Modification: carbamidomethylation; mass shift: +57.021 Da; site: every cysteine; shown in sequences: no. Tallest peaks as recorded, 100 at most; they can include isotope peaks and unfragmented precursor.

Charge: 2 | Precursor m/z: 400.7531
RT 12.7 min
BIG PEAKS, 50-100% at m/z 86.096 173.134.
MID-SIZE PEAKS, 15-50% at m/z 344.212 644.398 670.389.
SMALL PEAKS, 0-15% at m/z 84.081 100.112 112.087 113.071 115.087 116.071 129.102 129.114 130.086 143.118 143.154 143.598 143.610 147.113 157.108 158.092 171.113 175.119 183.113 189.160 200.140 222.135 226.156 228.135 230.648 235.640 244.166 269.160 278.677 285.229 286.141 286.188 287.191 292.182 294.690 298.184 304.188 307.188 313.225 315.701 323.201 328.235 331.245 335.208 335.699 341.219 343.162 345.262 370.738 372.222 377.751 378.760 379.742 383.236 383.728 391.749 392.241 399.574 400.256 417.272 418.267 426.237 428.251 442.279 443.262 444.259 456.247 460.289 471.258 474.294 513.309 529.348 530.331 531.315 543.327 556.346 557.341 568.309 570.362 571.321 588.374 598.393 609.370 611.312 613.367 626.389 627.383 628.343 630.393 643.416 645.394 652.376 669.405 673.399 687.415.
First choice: LGGIDK[Trimethyl]R, probability 0.90
Modifications: trimethylation on K6 | Chemical formula: C35H65N11O10 | Mass error: +0.1 ppm | Share of listed intensity explained: 52% | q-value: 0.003 | Source protein: Elongation factor 1-alpha (TGME49_286420, A0A125YKL3) | Protein positions: 31-37 | Observed mass: 799.492 Da | Residues the ladder does not order: none
Fragment ions:
| m/z | ion |
|---|---|
| 86.096 | immonium L/I |
| 112.087 | immonium R-NH3 |
| 129.114 | immonium R |
| 143.118 | a2 |
| 157.108 | y1-H2O |
| 158.092 | y1-NH3 |
| 171.113 | b2 |
| 175.119 | y1 |
| 200.140 | a3 |
| 228.135 | b3 |
| 278.677 | y4-NH3 2+ |
| 286.141 | int. GID |
| 307.188 | y5-NH3 2+ |
| 313.225 | a4 |
| 315.701 | y5 2+ |
| 328.235 | y2-NH3 |
| 335.208 | y6-H2O 2+ |
| 335.699 | y6-NH3 2+ |
| 341.219 | b4 |
| 343.162 | int. GGID |
| 344.212 | y6 2+ |
| 345.262 | y2 |
| 391.749 | precursor-H2O 2+ |
| 392.241 | precursor-NH3 2+ |
| 428.251 | a5 |
| 442.279 | y3-H2O |
| 443.262 | y3-NH3 |
| 456.247 | b5 |
| 460.289 | y3 |
| 556.346 | y4-NH3 |
| 598.393 | a6 |
| 613.367 | y5-NH3 |
| 626.389 | b6 |
| 630.393 | y5 |
| 669.405 | y6-H2O |
| 670.389 | y6-NH3 |
| 687.415 | y6 |

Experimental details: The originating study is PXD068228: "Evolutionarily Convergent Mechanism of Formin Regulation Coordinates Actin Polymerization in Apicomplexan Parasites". Origin (species): Toxoplasma gondii ME49. The sample: strain: ME49; extract: in-gel tryptic digest. Proteolytic enzyme: trypsin. The mass spectrometer was Orbitrap Eclipse.